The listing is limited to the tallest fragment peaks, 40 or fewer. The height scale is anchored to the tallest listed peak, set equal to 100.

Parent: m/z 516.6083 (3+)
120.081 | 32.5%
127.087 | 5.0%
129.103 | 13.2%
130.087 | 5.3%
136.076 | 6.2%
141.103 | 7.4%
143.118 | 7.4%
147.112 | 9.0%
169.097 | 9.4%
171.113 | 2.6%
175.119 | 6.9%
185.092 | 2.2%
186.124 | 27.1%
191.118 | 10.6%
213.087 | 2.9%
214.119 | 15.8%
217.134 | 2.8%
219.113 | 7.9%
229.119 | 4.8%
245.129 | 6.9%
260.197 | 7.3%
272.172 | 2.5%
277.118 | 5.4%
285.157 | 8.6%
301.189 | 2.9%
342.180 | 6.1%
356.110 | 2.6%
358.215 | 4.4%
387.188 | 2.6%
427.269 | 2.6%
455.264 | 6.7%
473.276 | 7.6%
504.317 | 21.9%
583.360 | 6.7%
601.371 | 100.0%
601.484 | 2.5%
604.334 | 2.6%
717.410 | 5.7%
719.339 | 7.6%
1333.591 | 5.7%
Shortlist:
1) NVAFETGLDPPFLK (confidence 99%)
Mods: none
Chemical formula: C73H110N16O21
Matched intensity: 82%
Cleavages seen: 7 of 13
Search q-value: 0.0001
Protein match: Phosphoketolase (BJF96_g5862, A0A2J8DGH6)
Order not shown by the fragments: N1-V2, F4-G7, L8-D9, P11-F12
Labelled peaks: 147.112 = y1, 260.197 = y2, 504.317 = y4, 601.371 = y5, 301.189 = y5²⁺, 214.119 = b2, 285.157 = b3, 719.339 = b7, 129.103 = y1-H2O, 130.087 = y1-NH3, 186.124 = a2, 143.118 = internal VA-CO, 171.113 = internal VA, 185.092 = internal DP-CO, 191.118 = internal AF-CO, 213.087 = internal DP, 217.134 = internal PF-CO, 219.113 = internal AF, 229.119 = internal LD, 245.129 = internal PF, 277.118 = internal FE, 342.180 = internal PPF, 358.215 = internal PFL, 387.188 = internal TGLD, 455.264 = internal PPFL, 120.081 = immonium F

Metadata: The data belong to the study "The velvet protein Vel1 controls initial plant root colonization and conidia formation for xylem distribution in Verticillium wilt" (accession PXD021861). Source organism: Verticillium dahliae JR2. The sample: strain: JR2; material: mycelium; medium: potato dextrose medium; time: 72 h growth; extract: GFP-Trap affinity pull-down. Protein digestion was performed with trypsin. Spectra were acquired on Q Exactive HF. Charge deconvolution was applied to those fragments whose charge was readable.